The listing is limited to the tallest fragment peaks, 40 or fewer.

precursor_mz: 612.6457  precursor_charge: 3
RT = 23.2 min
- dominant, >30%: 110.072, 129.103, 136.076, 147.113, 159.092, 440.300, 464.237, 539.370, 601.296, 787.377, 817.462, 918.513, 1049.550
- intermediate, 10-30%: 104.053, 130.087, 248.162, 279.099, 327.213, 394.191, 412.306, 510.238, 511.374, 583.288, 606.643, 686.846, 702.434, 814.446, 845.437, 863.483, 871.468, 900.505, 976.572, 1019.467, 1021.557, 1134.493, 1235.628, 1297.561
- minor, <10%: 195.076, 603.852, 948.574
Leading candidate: RAVIVYDTMWHSTEK
ID confidence: high, 98%
Elemental formula: C82H126N22O24S
Precursor mass error: +6.3 ppm
Intensity explained: 89%
Protein: Rubredoxin-oxygen oxidoreductase (roO, Q726B7)
Residues: 254-268
Taxon: Nitratidesulfovibrio vulgaris
Neutral mass: 1834.915 Da
Peaks accounted for: 147.113 [y1] | 464.237 [y4] | 601.296 [y5] | 787.377 [y6] | 394.191 [y6++] | 1019.467 [y8] | 510.238 [y8++] | 1134.493 [y9] | 1297.561 [y10] | 327.213 [b3] | 440.300 [b4] | 539.370 [b5] | 702.434 [b6] | 817.462 [b7] | 918.513 [b8] | 1049.550 [b9] | 1235.628 [b10] | 686.846 [b11++] | 129.103 [y1-H2O] | 130.087 [y1-NH3] | 583.288 [y5-H2O] | 900.505 [b8-H2O] | 412.306 [a4] | 511.374 [a5] | 1021.557 [a9] | 606.643 [prec-H2O+++] | 279.099 [internal YD] | 104.053 [imm. M] | 110.072 [imm. H] | 136.076 [imm. Y] | 159.092 [imm. W]

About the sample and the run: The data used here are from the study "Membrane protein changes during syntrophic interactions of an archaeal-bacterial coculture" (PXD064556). Organisms in this study: Nitratidesulfovibrio vulgaris str. Hildenborough and Methanococcus maripaludis S2. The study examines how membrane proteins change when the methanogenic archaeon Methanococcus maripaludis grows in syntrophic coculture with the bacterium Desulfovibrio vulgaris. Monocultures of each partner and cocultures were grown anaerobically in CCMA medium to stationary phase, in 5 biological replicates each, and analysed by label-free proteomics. Sample details: material: whole cells; medium: CCMA medium, anaerobic, 37 °C; time: stationary phase. Protease: trypsin. MS/MS on Orbitrap Exploris 480, fragmentation by HCD.